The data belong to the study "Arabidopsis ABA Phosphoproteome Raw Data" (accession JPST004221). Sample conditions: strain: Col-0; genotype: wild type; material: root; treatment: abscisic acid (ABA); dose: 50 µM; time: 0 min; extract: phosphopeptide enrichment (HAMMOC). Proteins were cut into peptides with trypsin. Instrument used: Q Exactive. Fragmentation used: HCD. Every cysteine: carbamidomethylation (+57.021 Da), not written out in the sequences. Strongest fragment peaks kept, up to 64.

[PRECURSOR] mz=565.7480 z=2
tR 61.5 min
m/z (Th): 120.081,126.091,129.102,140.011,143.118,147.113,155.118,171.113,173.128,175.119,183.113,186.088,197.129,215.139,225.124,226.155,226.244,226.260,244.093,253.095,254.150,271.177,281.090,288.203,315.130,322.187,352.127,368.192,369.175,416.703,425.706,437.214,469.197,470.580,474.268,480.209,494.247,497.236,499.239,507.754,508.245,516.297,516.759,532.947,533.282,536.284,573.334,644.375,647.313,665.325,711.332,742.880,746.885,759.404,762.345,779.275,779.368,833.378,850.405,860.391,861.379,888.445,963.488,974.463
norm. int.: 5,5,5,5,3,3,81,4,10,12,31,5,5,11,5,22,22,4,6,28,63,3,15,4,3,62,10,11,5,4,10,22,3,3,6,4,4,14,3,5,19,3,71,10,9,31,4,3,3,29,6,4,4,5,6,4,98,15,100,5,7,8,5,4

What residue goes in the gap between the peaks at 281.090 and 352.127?
Here the gap is 71.037, a match for alanine (A) with its residue mass of 71.037.

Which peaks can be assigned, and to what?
[(175.119, "y1"), (322.187, "y2"), (437.214, "y3"), (536.284, "y4"), (665.325, "y5"), (779.368, "y6"), (850.405, "y7"), (425.706, "y7^2+"), (963.488, "y8"), (281.090, "b2"), (352.127, "b3"), (647.313, "y5-H2O"), (762.345, "y6-NH3"), (833.378, "y7-NH3"), (416.703, "y7-H2O^2+"), (183.113, "b2-H3PO4"), (254.150, "b3-H3PO4"), (368.192, "b4-H3PO4"), (497.236, "b5-H3PO4"), (711.332, "b7-H3PO4"), (140.011, "a1"), (253.095, "a2"), (516.759, "precursor-H3PO4^2+"), (186.088, "int AN"), (244.093, "int NE"), (315.130, "int ANE"), (120.081, "F immonium")]

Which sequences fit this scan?
  S(+79.97)IANEVDFR (0.99)

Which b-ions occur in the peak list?
b2 and b3.

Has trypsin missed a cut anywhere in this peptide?
Zero missed sites.

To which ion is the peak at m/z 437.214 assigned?
mz=437.214; ion=y3; description=the last 3 residues (DFR), charge 1+